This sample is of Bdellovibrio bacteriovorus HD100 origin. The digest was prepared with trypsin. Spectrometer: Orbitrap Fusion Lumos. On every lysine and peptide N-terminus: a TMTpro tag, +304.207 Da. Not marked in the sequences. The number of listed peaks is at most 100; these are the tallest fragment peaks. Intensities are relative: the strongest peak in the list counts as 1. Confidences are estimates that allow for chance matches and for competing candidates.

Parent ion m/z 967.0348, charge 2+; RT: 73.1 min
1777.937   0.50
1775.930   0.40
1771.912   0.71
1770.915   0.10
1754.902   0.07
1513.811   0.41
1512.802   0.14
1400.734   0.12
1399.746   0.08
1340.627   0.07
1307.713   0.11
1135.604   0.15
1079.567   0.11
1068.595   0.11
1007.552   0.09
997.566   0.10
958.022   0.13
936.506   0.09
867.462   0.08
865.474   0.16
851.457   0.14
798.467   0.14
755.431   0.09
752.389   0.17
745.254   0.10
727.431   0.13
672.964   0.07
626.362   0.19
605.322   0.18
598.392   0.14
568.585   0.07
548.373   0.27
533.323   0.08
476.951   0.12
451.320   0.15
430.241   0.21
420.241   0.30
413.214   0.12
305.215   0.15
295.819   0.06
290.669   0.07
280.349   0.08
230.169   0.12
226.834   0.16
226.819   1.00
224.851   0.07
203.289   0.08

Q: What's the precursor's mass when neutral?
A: 1932.055 Da, calculated as (m/z − 1.00728) × 2.

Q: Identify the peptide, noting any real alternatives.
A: QGDFLAAQAEFK
ID confidence: 99%

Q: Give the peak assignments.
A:
- b3, 605.32
- b4, 752.39
- b5, 865.47
- b8, 1135.60
- intact tag, 305.22
- y1, 451.32
- y2, 598.39
- y4, 798.47
- prec-H2O++, 958.02
- y3, 727.43
- y7, 1068.60
- y6, 997.57
- b7, 1007.55
- b6, 936.51

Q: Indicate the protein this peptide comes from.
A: Uncharacterized protein (Bd0075, Q6MRK3), residues 522 to 533.

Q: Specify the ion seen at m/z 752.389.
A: m/z 752.389 is due to b4, that is, the first 4 residues (QGDF), charge 1+.

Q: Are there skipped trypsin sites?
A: No, none.